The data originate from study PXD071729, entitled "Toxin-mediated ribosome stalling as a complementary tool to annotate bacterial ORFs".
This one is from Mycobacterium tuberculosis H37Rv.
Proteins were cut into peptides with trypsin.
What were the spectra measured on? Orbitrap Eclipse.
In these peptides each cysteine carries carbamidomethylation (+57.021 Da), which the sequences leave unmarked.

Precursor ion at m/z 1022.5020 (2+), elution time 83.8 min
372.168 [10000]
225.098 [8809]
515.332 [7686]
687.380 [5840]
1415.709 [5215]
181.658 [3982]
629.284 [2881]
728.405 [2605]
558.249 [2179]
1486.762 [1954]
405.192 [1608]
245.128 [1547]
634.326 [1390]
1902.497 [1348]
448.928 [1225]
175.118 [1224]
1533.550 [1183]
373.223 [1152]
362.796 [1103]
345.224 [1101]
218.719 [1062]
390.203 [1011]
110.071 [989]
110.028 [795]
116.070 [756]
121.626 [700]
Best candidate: SHFWAPVSTASADGDGIAVR
Est. probability: 90%
Formula: C90H134N26O29
Monoisotopic mass: 2042.9810 Da
Intensity explained: 71%
Backbone bonds with an ion: 8 of 19
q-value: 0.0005
Labelled peaks: 110.071 -> imm. H; 175.118 -> y1; 225.098 -> b2; 345.224 -> y3; 372.168 -> b3; 405.192 -> FWA internal; 515.332 -> y5; 558.249 -> b4; 629.284 -> b5; 687.380 -> y7; 1415.709 -> y15; 1486.762 -> y16